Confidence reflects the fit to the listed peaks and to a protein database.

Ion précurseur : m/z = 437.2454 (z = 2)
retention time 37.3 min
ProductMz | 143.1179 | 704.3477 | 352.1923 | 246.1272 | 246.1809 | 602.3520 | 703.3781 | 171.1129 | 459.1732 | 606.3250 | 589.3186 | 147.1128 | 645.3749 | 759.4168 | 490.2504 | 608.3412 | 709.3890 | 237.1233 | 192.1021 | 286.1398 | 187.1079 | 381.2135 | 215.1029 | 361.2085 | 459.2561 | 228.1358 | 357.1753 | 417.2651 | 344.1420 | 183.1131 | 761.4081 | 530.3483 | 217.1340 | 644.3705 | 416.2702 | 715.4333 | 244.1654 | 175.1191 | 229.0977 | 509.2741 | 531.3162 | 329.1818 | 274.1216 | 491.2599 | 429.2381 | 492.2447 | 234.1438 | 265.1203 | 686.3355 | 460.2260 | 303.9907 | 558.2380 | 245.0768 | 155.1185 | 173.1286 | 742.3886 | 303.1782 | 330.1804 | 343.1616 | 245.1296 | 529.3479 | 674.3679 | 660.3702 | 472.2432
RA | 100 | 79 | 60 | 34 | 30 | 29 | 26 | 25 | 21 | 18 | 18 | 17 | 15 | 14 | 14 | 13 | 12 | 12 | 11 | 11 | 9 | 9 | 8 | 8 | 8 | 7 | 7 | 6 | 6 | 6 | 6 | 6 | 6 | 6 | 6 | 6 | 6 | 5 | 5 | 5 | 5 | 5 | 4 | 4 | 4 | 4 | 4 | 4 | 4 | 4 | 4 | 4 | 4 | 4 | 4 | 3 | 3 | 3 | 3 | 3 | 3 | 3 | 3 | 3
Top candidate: AVPFNTPK (98%)
PTMs: none
Calculated mass: 872.4756 Da
Mass error: +0.7 ppm
Matched intensity: 33%
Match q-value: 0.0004
Source protein: Coiled-coil domain-containing protein 124 (CCDC124, Q2TBV6)
Position in protein: 216-223
Annotated peaks: [(147.1128, "y1+"), (244.1654, "y2+"), (459.2561, "y4+"), (606.3250, "y5+"), (703.3781, "y6+"), (352.1923, "y6++"), (171.1129, "b2+"), (143.1179, "a2+")]
Another precursor seems to contribute: YTVQFSK [z=2] - y2+ 234.1438, b2+ 265.1203, y3+ 381.2135, b4+ 492.2447, y4+ 509.2741, y5+ 608.3412, y6+ 709.3890

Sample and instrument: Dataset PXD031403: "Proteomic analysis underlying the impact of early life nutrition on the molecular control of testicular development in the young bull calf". Organism(s): Bos taurus. Sample conditions: material: testes parenchyma. Proteolysis was carried out with trypsin. The fragmentation method was HCD, and the measurements were made on Q Exactive.